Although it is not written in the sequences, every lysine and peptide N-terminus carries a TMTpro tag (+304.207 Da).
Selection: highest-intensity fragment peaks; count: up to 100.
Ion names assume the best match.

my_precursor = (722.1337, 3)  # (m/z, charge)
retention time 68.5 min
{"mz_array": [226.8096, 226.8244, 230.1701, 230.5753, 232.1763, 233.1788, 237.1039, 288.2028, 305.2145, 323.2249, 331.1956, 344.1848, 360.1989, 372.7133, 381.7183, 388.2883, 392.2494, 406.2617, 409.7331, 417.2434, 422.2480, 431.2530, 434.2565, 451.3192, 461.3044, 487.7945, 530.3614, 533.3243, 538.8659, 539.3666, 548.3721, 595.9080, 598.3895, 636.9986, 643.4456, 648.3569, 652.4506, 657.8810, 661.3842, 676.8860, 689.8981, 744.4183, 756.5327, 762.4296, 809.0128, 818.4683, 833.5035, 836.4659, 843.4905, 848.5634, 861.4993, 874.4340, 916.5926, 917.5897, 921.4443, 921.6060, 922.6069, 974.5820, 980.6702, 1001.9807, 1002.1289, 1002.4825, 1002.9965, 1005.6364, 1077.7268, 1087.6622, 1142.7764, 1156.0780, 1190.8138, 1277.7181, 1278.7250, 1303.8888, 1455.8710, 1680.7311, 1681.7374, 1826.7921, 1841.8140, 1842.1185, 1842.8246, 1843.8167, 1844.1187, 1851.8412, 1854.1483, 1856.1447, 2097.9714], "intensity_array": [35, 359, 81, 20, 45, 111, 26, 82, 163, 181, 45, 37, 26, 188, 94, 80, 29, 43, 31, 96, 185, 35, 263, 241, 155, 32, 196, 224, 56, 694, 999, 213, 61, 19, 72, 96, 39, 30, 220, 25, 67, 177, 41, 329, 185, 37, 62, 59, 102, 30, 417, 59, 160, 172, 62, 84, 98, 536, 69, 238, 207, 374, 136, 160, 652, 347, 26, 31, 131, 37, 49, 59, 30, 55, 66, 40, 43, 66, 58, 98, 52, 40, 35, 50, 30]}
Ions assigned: 451.3192 y1; 548.3721 y2; 980.6702 y3; 1077.7268 y4; 539.3666 y4^2; 1190.8138 y5; 595.9080 y5^2; 1303.8888 y6; 652.4506 y6^2; 434.2565 b1; 533.3243 b2; 661.3842 b3; 762.4296 b4; 861.4993 b5; 974.5820 b6; 1087.6622 b7; 809.0128 b9^2; 530.3614 y2-18; 744.4183 b4-18; 843.4905 b5-18; 406.2617 a1; 833.5035 a5; 643.4456 LPK internal; 756.5327 LLPK internal; 305.2145 cleaved tag
Best candidate: EVQTVLLPKPK
Confidence in the match: confident
Modifications: only the fixed ones
Chemical formula: C82[13C]21H177N17[15N]6O25
Calculated monoisotopic mass: 2163.3813 Da
Error: -0.9 ppm
Matched intensity: 56%
Backbone bonds with an ion: 10 of 10
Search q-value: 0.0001
Species: Bdellovibrio bacteriovorus
Neutral mass: 2163.379 Da
Order taken from the database: none

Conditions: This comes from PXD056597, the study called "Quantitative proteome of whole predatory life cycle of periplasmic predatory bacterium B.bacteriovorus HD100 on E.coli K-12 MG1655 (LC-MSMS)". The sample derives from Bdellovibrio bacteriovorus HD100. Conditions of this sample: strain: HD100 and K-12 MG1655; material: cell pellet; genotype: wild type; medium: Ca/HEPES buffer. Digestion of the proteins employed trypsin. Run on Orbitrap Fusion Lumos.